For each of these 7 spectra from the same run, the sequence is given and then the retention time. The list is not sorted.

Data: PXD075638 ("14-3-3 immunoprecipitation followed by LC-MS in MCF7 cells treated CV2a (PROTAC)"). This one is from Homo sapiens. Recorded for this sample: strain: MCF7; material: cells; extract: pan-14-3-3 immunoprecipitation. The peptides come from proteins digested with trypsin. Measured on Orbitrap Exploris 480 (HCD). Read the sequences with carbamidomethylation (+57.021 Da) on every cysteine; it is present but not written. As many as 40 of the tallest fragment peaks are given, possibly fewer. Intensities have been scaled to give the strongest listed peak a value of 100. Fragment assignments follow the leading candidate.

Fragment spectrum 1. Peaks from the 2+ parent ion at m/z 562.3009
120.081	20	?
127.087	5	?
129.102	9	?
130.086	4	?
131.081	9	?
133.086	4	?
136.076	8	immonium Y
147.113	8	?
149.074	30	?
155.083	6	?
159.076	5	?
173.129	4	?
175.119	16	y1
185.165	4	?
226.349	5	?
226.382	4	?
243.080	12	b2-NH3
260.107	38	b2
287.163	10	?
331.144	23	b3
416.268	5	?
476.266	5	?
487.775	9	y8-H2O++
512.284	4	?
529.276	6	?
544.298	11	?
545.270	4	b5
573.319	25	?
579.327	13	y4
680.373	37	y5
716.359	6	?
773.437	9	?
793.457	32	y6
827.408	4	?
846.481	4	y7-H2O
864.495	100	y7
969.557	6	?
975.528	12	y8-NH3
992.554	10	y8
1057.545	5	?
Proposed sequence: MQALTYLQR [99%]
Likely also present: SASVNKEPVSLPGIMR/3 at m/z 562.31, with b2 159.076, y4 476.266, y5 573.319, b7 716.359, y7 773.437, y9 969.557
RT (min): 43.0

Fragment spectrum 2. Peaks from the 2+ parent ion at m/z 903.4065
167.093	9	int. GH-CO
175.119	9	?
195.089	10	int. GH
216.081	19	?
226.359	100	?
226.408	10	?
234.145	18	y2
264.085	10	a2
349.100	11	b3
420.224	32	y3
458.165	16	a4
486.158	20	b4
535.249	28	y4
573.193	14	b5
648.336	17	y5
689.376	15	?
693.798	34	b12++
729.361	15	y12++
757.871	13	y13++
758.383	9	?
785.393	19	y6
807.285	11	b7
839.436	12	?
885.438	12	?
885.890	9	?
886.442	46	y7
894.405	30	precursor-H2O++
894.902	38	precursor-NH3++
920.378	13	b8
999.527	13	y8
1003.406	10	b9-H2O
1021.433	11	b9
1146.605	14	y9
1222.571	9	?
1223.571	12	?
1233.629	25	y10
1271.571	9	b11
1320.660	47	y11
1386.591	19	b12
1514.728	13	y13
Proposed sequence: CMGHSSFITHLDWSK [99%]
RT (min): 41.3

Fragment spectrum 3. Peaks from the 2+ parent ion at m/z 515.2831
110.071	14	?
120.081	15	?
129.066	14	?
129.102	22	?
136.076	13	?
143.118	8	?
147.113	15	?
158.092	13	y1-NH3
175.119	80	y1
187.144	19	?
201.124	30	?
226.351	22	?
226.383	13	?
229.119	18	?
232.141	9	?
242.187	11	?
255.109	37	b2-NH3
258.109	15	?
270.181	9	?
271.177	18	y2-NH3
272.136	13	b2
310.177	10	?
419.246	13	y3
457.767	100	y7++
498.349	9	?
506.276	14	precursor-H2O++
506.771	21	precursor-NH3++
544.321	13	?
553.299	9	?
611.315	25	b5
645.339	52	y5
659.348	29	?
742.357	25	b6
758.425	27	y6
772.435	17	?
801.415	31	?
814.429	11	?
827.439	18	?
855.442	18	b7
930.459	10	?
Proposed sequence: DRLPEMLR [90%]
RT (min): 32.9

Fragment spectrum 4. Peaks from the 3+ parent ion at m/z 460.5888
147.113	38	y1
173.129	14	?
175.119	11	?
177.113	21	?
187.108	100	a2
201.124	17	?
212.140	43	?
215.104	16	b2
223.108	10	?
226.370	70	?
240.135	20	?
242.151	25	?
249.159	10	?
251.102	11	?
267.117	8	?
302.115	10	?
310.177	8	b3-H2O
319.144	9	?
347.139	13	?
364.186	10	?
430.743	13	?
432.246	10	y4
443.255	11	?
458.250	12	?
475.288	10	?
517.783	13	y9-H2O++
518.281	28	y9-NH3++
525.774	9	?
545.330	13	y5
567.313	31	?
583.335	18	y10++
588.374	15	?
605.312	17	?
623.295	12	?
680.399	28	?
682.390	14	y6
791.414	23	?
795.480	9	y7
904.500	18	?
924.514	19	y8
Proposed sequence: DVIQELHLGLDK [99%]
RT (min): 61.7

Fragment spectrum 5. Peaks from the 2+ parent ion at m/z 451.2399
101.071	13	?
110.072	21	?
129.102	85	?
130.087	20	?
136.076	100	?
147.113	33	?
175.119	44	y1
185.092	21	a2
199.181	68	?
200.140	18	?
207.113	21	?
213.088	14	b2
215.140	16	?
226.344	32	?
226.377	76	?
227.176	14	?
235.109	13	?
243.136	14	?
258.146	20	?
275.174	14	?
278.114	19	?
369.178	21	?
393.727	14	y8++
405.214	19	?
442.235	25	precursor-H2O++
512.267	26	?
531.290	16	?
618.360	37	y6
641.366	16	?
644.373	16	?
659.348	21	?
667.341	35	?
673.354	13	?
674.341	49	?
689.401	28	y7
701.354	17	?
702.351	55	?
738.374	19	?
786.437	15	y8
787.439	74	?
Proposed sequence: DPAGSSVIR [99%]
RT (min): 20.3

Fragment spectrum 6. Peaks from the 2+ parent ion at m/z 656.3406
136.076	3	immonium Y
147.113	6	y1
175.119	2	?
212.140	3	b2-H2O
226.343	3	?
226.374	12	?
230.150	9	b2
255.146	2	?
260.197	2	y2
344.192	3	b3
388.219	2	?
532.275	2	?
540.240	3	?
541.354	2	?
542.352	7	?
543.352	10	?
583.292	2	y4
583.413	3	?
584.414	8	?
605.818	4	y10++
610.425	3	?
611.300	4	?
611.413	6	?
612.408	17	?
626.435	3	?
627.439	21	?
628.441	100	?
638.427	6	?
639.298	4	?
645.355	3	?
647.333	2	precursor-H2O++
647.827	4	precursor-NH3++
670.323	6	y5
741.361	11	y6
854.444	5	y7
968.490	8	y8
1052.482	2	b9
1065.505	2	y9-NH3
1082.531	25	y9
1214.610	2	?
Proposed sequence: TKNNLASCYLK [99%]
RT (min): 22.1

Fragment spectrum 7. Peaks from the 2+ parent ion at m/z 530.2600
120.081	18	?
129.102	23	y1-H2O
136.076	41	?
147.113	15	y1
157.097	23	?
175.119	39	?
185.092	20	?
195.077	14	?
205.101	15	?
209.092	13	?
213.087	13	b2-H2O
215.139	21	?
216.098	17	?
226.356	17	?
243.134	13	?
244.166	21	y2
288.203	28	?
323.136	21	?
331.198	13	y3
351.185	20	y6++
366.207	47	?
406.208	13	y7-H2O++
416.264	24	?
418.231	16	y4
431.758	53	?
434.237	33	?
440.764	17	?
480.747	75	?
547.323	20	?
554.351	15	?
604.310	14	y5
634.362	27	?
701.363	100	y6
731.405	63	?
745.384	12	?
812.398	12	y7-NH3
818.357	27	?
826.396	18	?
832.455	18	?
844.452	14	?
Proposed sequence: ETQPWSSPK [99%]
Likely also present: EPTPSLTASR/2 at m/z 529.78, with y1 175.119, y4 434.237, y5 547.323, y7 731.405, y8 832.455
RT (min): 22.7